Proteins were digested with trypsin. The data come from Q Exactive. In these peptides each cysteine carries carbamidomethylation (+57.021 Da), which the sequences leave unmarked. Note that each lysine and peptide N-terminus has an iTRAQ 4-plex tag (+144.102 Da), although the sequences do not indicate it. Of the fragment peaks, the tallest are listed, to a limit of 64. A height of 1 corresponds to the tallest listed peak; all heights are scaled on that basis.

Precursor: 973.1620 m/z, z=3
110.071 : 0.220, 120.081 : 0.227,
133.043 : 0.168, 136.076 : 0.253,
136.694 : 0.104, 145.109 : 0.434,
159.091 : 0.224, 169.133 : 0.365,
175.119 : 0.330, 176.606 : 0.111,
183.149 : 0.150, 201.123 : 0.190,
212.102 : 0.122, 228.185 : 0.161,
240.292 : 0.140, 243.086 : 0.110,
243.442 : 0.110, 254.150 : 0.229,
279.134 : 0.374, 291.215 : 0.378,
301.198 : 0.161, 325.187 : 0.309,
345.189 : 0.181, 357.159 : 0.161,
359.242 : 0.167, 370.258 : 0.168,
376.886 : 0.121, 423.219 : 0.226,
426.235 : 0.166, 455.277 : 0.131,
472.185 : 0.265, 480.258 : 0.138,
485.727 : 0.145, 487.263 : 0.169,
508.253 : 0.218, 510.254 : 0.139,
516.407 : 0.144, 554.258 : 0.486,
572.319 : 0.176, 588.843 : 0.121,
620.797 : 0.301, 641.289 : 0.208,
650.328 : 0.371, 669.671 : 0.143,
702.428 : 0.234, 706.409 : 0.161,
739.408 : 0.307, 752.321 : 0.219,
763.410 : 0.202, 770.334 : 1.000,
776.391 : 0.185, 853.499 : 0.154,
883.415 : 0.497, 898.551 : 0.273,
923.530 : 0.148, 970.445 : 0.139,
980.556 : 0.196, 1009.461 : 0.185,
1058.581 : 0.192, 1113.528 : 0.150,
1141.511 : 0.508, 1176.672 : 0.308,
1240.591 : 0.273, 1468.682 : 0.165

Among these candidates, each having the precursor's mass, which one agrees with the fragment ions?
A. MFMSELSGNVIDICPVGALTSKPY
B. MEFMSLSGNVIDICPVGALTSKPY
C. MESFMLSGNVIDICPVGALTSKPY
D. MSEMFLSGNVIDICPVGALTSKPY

(A)
How many b and y ions match? 15 for A, 12 for B, 12 for C and 12 for D.

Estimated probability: 0.99
Interpreted peaks: 120.081 is imm. F; 133.043 is imm. C(cam); 136.076 is imm. Y; 145.109 is tag ion; 254.150 is int(PVG); 279.134 is y2; 325.187 is int(PVGA); 357.159 is int(CPV); 423.219 is b2; 554.258 is b3; 588.843 is y10^2; 641.289 is b4; 739.408 is y5; 752.321 is b5-18; 770.334 is b5; 883.415 is b6; 923.530 is y7; 970.445 is b7; 980.556 is y8; 1009.461 is b8-18; 1141.511 is b9; 1176.672 is y10; 1240.591 is b10; 1468.682 is b12